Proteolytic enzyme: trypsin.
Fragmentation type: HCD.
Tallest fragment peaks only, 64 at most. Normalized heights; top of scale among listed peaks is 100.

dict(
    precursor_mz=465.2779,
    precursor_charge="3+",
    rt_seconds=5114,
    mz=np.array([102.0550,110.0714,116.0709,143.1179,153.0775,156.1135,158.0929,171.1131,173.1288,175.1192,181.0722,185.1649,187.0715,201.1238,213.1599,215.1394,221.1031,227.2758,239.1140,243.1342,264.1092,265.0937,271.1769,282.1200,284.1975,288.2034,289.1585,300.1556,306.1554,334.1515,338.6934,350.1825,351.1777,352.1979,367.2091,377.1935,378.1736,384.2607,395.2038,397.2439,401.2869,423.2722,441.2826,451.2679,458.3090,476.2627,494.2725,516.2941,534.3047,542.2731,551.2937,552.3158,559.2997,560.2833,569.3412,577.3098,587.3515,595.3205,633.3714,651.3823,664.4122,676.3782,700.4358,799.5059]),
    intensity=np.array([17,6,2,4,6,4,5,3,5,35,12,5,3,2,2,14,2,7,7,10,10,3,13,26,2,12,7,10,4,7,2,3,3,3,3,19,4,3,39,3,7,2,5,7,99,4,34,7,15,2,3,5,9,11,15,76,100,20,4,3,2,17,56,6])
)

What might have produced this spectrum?
[Carbamyl]-HTLVTVLEGLLR
Certainty: 0.90
Close rivals: none

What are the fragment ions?
102.0550  imm. E
110.0714  imm. H
143.1179  int GL-CO
153.0775  a1
158.0929  y1-NH3
171.1131  int GL
173.1288  int VT-CO
175.1192  y1
181.0722  b1
185.1649  int LV-CO
187.0715  int EG
201.1238  int VT
213.1599  int LV
215.1394  int TL
243.1342  int LE
264.1092  b2-H2O
271.1769  y2-NH3
282.1200  b2
284.1975  int GLL
288.2034  y2
289.1585  b5-H2O^2
300.1556  int LEG
338.6934  b6-H2O^2
367.2091  a3
377.1935  b3-H2O
384.2607  y3-NH3
395.2038  b3
401.2869  y3
441.2826  y4-NH3
458.3090  y4
476.2627  b4-H2O
494.2725  b4
569.3412  y5-H2O
577.3098  b5-H2O
587.3515  y5
595.3205  b5
676.3782  b6-H2O
700.4358  y6
799.5059  y7

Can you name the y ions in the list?
y1, y2, y3, y4, y5, y6 and y7.

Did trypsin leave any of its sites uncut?
No site was missed.

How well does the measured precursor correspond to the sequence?
From the calculated m/z, 465.2769, an error of +2.1 ppm follows.